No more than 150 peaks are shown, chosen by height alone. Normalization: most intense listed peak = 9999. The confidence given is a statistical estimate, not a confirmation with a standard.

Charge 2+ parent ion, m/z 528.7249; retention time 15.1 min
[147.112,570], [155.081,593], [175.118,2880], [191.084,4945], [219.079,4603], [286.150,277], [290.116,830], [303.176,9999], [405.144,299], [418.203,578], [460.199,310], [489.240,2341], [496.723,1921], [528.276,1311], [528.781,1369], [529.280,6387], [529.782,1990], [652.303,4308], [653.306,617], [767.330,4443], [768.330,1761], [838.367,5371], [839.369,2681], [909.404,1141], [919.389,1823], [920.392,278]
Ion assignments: 175.118 (y1+ +R); 303.176 (y2+ +Q); 418.203 (y3+ +D); 489.240 (y4+ +A); 652.303 (y5+ +Y); 767.330 (y6+ +D); 838.367 (y7+ +A); 909.404 (y8+ +A); 219.079 (b2+ +M(ox)A); 290.116 (b3+ +A); 405.144 (b4+ +D); 286.150 (y2-NH3+); 155.081 (b2-CH4SO+); 191.084 (a2+); 496.723 (precursor-CH4SO++); 653.306 (y5+ iso1); 768.330 (y6+ iso1); 839.369 (y7+ iso1)
Candidates, best first:
#1 M(ox)AADYADQR (firm)
Calculated mass: 1055.4342 Da | Mass error: +1.0 ppm | Matched intensity: 78% | Backbone bonds with an ion: 8 of 8

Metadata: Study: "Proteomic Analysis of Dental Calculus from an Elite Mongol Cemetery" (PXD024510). The sample: organism: Homo sapiens; material: dental calculus (archaeological); extract: SP3 protein extraction, trypsin digest. The peptides come from proteins digested with trypsin. MS instrument: Q Exactive.